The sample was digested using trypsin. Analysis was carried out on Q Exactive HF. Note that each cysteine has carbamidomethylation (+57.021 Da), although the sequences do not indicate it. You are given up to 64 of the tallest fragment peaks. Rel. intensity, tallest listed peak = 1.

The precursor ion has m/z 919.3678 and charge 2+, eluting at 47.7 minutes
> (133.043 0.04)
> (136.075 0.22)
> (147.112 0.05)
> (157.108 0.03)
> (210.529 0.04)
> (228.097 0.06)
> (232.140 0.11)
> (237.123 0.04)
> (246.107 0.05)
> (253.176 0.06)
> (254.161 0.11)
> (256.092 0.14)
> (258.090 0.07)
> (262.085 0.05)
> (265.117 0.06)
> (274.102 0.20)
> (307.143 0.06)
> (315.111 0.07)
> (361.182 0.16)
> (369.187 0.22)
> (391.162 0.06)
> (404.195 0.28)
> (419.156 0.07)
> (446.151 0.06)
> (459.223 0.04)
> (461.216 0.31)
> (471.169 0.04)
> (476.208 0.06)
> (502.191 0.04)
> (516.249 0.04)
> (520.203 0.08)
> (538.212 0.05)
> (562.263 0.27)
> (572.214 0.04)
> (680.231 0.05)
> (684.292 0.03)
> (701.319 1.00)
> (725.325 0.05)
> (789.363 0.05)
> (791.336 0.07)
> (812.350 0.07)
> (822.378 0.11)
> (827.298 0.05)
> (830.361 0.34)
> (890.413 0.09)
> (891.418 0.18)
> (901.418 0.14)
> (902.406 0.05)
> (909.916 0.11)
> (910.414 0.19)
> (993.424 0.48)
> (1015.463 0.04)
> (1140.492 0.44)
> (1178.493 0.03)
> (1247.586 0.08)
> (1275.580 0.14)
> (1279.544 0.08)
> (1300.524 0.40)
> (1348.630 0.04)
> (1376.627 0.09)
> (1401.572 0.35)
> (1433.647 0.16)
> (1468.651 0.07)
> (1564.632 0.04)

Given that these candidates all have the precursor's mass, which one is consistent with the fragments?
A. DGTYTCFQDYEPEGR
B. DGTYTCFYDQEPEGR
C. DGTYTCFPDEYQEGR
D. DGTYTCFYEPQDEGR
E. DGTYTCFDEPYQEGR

D, which is DGTYTCFYEPQDEGR. Matched b and y ions: 9 for A, 10 for B, 9 for C, 12 for D and 9 for E.

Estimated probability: 99%
Matched peaks:
232.140 y2+ +GR
361.182 y3+ +E
476.208 y4+ +D
701.319 y6+ +PQ
830.361 y7+ +E
993.424 y8+ +Y
1140.492 y9+ +F
1300.524 y10+ +C
1401.572 y11+ +T
1564.632 y12+ +Y
274.102 b3+ +DGT
538.212 b5+ +YT
157.108 y1-H2O+
684.292 y6-NH3+
812.350 y7-H2O+
256.092 b3-H2O+
419.156 b4-H2O+
520.203 b5-H2O+
680.231 b6-H2O+
827.298 b7-H2O+
246.107 a3+
237.123 internal TY-CO
262.085 internal TC
265.117 internal TY
471.169 internal CFY
572.214 internal YTCF
133.043 imm. C(cam)
136.075 imm. Y